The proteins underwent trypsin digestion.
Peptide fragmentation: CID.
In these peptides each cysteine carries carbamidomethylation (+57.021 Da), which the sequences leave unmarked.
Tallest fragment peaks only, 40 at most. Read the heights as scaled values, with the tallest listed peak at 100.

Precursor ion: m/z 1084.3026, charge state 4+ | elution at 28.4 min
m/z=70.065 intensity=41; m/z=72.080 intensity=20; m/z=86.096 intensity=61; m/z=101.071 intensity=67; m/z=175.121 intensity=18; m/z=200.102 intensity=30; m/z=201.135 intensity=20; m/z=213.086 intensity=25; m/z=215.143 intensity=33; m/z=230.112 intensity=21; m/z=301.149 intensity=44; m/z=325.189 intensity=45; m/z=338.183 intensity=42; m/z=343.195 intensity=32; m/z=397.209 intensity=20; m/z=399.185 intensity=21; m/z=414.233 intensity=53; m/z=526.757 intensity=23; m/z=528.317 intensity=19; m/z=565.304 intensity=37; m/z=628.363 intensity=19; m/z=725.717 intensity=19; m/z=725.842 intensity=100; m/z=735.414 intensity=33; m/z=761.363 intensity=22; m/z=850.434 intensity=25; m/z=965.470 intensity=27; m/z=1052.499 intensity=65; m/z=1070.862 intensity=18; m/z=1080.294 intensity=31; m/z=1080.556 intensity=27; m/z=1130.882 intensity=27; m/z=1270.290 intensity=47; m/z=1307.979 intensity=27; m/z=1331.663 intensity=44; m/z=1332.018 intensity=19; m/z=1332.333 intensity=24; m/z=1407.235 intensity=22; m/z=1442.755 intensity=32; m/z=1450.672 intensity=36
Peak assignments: 175.121 y1, 338.183 y2, 565.304 y4, 735.414 y6, 850.434 y7, 965.470 y8, 1052.499 y9, 526.757 y9^2, 1450.672 y13, 725.842 y13^2, 761.363 y14^2, 215.143 b2, 343.195 b3, 414.233 b4, 628.363 b6, 1407.235 b26^2, 1442.755 b27^2, 325.189 b3-18, 397.209 b4-17, 200.102 internal-QA, 213.086 internal-PD, 230.112 internal-TQ, 301.149 internal-TQA, 399.185 internal-PDSV, 70.065 imm(P), 72.080 imm(V), 86.096 imm(L/I), 101.071 imm(Q)
First choice: LTQALTGQLSIPIKFEYSNGHVGNLMAPDSVSDDGLNIYR 0.90
Modifications: none
Monoisotopic mass: 4333.1689 Da
Matched intensity: 76%
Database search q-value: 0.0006
Neutral mass: 4333.181 Da